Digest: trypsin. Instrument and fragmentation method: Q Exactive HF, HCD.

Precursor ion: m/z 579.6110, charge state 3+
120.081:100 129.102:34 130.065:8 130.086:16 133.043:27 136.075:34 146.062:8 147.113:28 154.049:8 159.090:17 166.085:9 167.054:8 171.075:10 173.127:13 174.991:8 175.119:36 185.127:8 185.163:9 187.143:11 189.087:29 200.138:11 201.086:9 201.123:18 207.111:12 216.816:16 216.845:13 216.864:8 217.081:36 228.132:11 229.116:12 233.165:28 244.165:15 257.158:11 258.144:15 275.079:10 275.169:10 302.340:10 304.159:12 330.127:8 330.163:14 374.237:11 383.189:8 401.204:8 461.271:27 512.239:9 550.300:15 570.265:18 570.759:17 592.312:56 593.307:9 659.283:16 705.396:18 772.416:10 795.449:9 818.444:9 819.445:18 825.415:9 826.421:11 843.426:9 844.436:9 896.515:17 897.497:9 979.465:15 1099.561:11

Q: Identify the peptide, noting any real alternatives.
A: SELAEEVC(cam)NIMSVQK (very strong, 99%)

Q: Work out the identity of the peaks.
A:
129.102,y1-H2O
130.086,y1-NH3
133.043,immonium C(cam)
147.113,y1
189.087,a2
217.081,b2
257.158,y2-H2O
258.144,y2-NH3
275.169,y2
330.127,AEE internal
330.163,b3
374.237,y3
383.189,b4-H2O
401.204,b4
461.271,y4
512.239,b5-H2O
592.312,y5
659.283,b6
705.396,y6
819.445,y7
979.465,y8

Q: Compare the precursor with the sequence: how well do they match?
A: The expected m/z is 579.6113, making the error -0.5 ppm.

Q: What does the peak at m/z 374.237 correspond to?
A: The ion at m/z 374.237 is y3, corresponding to the last 3 residues (VQK), charge 1+.